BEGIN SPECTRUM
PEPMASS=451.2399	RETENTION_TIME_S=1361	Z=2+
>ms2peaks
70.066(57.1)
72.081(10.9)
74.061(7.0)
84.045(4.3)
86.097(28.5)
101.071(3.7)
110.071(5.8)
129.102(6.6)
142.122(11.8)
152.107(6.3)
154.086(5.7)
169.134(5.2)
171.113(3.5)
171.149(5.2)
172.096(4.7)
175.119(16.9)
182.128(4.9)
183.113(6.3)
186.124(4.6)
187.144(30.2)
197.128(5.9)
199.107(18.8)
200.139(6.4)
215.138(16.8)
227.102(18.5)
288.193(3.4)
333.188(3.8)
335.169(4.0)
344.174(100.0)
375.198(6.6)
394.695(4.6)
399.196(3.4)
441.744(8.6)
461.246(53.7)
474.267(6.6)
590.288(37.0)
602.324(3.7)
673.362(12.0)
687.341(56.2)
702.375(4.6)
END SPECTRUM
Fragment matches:
m/z 175.119: y1
m/z 333.188: y3
m/z 461.246: y5
m/z 590.288: y6
m/z 687.341: y7
m/z 344.174: y7^2
m/z 394.695: y8^2
m/z 215.138: b2
m/z 335.169: y7-H2O^2
m/z 197.128: b2-H2O
m/z 187.144: a2
m/z 171.113: internal TP-CO
m/z 199.107: internal TP
m/z 227.102: internal PE
m/z 70.066: imm. P
m/z 74.061: imm. T
m/z 84.045: imm. E-H2O
m/z 86.097: imm. L/I
Best candidate: LTPEGAGTR
P(correct): 0.99
Not ruled out: none
Elemental formula: C37H64N12O14; Monoisotopic mass: 900.4665 Da; Intensity explained: 77%; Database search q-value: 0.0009
Further peaks fit a co-eluting peptide: QVAQVAER [z=2] - y3 375.198, y4 474.267, y5 602.324, y6 673.362

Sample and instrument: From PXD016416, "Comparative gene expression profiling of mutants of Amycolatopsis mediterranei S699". Organism of origin: Amycolatopsis mediterranei S699. Proteome profiling compares wild type Amycolatopsis mediterranei S699 with the mutant DCO#34, which produces 24-desmethylrifamycin B, at 42 h and 96 h of growth to study how rifamycin and its analog are made. A strain that does not produce the analog serves as negative control. Recorded for this sample: material: cells. The sample was digested using trypsin. MS/MS acquired on Q Exactive.